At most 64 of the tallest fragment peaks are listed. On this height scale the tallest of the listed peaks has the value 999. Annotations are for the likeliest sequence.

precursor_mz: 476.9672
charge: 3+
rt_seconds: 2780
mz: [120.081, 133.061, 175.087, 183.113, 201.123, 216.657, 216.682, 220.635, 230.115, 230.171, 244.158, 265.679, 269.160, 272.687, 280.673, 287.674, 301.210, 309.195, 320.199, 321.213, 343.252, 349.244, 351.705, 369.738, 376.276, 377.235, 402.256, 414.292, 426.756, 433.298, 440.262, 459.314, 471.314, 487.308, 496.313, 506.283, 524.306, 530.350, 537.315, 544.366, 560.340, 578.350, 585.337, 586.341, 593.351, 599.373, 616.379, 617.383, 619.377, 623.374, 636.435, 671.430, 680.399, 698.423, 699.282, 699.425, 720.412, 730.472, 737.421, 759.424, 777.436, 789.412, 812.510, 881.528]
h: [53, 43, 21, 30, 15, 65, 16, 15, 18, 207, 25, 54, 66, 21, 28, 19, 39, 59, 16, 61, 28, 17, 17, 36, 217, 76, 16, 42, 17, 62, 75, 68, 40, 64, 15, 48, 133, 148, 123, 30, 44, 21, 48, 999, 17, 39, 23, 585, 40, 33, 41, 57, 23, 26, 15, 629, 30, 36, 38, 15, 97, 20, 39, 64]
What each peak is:
int(IS-H2O) 183.113
int(IS) 201.123
intact tag 230.171
y_3^2+ 265.679
b_1 301.210
y_4^2+ 309.195
y_7^3+ 320.199
y_1 376.276
b_2 414.292
y_2 459.314
b_3 471.314
y_3 530.350
b_4 586.341
y_4-H2O 599.373
y_4 617.383
a_5 671.430
b_5 699.425
y_5 730.472
b_6 812.510
b_7-H2O 881.528
Ranking:
1) [+229.1629]-ALGDLISAT[-18.0106]K[+229.1629], probability 90%
Molecular formula: C59[13C]8H115N13[15N]2O18; Precursor mass error: +3.1 ppm; Matched intensity: 66%; Bond coverage: 9 of 9; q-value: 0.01

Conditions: Origin (species): Rattus norvegicus. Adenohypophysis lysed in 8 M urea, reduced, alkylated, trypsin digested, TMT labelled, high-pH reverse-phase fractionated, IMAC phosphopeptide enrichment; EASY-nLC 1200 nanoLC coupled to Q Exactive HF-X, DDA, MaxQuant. Conditions of this sample: material: adenohypophysis; multiplexed conditions: negative control and GnRH (gonadorelin) treated. The digest was prepared with trypsin. Precursors were fragmented using HCD.